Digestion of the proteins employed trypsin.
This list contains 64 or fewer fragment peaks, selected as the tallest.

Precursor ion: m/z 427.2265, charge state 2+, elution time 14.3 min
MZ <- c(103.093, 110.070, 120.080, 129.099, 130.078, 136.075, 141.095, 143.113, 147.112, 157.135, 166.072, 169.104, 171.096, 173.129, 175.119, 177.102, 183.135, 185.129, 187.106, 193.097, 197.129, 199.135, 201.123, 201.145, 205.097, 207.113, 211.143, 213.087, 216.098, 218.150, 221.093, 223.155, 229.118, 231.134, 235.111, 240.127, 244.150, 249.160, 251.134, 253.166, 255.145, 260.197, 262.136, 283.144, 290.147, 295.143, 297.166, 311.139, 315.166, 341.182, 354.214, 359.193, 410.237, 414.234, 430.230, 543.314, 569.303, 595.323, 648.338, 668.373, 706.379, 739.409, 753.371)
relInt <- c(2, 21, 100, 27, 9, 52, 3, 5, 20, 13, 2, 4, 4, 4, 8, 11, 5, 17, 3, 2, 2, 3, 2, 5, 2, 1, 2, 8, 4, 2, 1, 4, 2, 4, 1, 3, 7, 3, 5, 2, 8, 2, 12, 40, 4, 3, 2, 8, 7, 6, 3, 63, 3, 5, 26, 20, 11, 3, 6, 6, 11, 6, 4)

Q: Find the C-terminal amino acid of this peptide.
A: K, lysine.

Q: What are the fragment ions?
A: 147.112: y1 +K | 359.193: y3 +PD | 430.230: y4 +A | 543.314: y5 +I | 706.379: y6 +Y | 311.139: b2 +FY | 341.182: y3-H2O | 283.144: a2 | 157.135: internal IA-CO | 185.129: internal IA | 213.087: internal PD | 120.080: F immonium | 136.075: Y immonium

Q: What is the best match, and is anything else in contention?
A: FYIAPDK (prob. 99%)

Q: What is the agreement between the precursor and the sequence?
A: The m/z calculates to 427.2264, so the error is +0.3 ppm.

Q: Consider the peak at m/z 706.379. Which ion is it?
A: At m/z 706.379: y6, corresponding to the last 6 residues (YIAPDK), charge 1+.

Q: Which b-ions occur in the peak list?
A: b2.